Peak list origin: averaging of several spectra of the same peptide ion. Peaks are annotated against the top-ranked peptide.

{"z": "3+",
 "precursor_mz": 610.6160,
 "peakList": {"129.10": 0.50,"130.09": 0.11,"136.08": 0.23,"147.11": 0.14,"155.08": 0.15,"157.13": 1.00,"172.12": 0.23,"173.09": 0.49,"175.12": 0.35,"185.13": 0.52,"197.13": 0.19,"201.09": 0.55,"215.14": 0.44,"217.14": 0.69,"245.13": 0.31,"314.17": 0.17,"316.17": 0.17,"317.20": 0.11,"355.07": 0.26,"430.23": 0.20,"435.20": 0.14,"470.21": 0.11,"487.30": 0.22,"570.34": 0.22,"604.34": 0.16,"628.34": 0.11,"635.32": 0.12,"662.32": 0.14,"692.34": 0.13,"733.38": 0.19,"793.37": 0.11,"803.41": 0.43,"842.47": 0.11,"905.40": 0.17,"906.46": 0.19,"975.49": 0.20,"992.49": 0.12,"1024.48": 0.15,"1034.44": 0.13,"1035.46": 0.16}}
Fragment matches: y1 175.12, y3 317.20, y5 487.30, b2 201.09, b3 314.17, y6-64 570.34, y10-64 1024.48, a2 173.09
ID: AEIEGEIDDSHM(+15.99)GLAAR - fairly high, 90%
Chemical formula: C74H120N22O30S
Calculated mass: 1828.8261 Da
Intensity explained: 22%
Cleavages seen: 5 of 16
Stretches of unproven order: A1-E2, E4-M12, G13-L14

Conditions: Origin (species): Escherichia coli. Fragmentation type: HCD.